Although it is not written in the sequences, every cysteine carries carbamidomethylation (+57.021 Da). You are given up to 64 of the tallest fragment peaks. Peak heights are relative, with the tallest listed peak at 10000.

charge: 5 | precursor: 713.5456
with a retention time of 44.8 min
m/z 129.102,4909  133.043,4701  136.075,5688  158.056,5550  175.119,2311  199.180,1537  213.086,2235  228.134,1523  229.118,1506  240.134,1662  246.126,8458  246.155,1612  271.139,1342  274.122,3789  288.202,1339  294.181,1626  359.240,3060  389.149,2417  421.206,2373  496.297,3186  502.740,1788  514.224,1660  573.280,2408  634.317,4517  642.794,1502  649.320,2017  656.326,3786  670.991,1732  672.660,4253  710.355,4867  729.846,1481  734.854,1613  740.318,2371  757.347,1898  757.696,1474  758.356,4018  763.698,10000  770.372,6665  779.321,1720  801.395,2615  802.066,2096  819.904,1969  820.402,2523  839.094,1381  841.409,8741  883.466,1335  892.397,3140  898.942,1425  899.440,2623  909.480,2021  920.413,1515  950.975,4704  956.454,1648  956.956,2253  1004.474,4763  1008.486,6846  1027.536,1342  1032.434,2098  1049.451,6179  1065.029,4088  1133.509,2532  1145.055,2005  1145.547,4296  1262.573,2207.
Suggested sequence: (carb)-NLNEKDYELLCLDGTRKPVEEYANCHLAR
Reliability: 0.99
Precursor mass error: -0.5 ppm
Matched intensity: 72%
Protein: Serotransferrin (TF, P02787)
Residues: 572-600
Order not shown by the fragments: N3-E4, K5-D6, G14-K17, P18-E20
Matched peaks: 763.698: y19+++, 841.409: y7, 246.126: LC-CO internal, 1008.486: y17++, 770.372: y6, 1049.451: b8, 136.075: Imm-Y, 158.056: b1, 710.355: y18+++, 1004.474: y8, 950.975: y16++, 133.043: Imm-C(cam), 634.317: y16+++, 1145.547: y19++ isotope, 672.660: y17+++, 1065.029: y18++, 274.122: LC internal, 656.326: y5, 496.297: y4, 359.240: y3, 801.395: y20+++, 1133.509: y9, 389.149: CLD internal, 421.206: y7++, 740.318: b6-NH3, 175.119: y1, 1032.434: b8-NH3, 1145.055: y19++, 757.347: b6, 502.740: y8++, 514.224: b4, 246.155: y2, 228.134: LN internal, 920.413: b7, 229.118: LD internal, 729.846: y12++, 839.094: y21+++, 271.139: b2

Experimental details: Source organism: Homo sapiens. Experimental condition: clinical group: histologically normal; time: fetal; material: heart; extract: basic reversed-phase peptide fractionation; method: basic reversed-phase fractionation, LTQ Orbitrap Elite; fraction: 02. Peptides were produced with trypsin as the protease. The method of fragmentation was HCD.